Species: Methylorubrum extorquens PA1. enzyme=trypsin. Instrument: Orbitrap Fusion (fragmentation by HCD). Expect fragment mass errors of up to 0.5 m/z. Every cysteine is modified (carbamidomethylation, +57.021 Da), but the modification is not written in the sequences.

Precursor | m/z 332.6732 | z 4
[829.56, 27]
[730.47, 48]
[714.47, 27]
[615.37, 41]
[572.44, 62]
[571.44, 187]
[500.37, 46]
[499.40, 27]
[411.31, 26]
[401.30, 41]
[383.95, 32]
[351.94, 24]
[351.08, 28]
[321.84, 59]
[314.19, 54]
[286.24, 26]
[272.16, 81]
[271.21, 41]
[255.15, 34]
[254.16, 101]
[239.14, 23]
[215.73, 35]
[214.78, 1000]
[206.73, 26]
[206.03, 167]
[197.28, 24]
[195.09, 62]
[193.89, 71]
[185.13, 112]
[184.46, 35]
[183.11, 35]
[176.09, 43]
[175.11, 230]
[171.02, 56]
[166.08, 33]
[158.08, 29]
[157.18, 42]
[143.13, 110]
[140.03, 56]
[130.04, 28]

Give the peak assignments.
143.13: a2 | 171.02: b2 | 175.11: y1 | 214.78: y3++ | 272.16: y4++ | 286.24: b5++ | 314.19: y2-NH3 | 499.40: b9++ | 571.44: b5 | 572.44: b5 13C

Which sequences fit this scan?
AVREDVDDPRR (high, 99%)